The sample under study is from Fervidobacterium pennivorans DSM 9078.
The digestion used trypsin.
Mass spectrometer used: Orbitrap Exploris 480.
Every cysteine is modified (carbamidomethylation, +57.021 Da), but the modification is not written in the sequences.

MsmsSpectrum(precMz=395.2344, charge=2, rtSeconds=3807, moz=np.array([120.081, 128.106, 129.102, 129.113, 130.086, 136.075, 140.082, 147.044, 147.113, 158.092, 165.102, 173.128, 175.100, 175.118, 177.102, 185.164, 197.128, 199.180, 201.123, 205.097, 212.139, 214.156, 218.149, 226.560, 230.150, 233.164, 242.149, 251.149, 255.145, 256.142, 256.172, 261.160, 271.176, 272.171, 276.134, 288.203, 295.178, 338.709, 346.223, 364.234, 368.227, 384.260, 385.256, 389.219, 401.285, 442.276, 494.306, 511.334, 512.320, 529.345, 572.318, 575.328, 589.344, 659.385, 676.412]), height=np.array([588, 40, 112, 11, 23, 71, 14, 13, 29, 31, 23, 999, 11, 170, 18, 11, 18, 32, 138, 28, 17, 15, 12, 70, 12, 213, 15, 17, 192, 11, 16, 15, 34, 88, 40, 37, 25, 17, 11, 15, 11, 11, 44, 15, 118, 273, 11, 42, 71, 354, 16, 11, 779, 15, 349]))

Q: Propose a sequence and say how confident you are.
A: SIFGLPR 98%

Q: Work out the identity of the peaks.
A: 120.081 = immonium F; 129.113 = immonium R; 158.092 = y1-NH3; 173.128 = a2; 175.118 = y1; 177.102 = internal FG-CO; 201.123 = b2; 205.097 = internal FG; 233.164 = internal IF-CO; 255.145 = y2-NH3; 261.160 = internal IF; 272.171 = y2; 295.178 = y5^2+; 368.227 = y3-NH3; 385.256 = y3; 442.276 = y4; 572.318 = y5-NH3; 589.344 = y5

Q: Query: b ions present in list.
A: b2.

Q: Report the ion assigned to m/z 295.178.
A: Peak m/z 295.178 -> y5^2+: the last 5 residues (FGLPR), charge 2+.

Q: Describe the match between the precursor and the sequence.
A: Error -0.3 ppm vs. calculated m/z 395.2345.